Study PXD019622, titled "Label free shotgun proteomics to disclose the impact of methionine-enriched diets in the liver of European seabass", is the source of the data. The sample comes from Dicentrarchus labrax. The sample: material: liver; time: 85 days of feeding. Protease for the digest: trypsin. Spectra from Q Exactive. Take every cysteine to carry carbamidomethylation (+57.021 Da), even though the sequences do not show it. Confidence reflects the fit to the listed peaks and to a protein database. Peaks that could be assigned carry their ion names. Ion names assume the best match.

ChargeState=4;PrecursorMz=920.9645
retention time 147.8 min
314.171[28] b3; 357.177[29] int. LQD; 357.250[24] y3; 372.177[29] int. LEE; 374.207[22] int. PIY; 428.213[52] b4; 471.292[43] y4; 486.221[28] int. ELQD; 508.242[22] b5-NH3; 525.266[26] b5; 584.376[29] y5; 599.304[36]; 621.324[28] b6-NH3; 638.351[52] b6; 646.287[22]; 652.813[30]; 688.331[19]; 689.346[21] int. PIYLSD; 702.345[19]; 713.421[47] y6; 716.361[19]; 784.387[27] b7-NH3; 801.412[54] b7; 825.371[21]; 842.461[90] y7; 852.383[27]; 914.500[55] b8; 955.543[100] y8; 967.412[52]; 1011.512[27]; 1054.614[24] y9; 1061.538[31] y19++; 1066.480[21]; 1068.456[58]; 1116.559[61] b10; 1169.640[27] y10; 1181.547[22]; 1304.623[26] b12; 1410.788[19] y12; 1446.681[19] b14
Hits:
* VVDNPIYLSDMGAALTGAESHELQDVLEEINIPK (confidence 0.99)
Chemical formula: C161H258N40O56S | Share of listed intensity explained: 73% | Protein's organism: Dicentrarchus labrax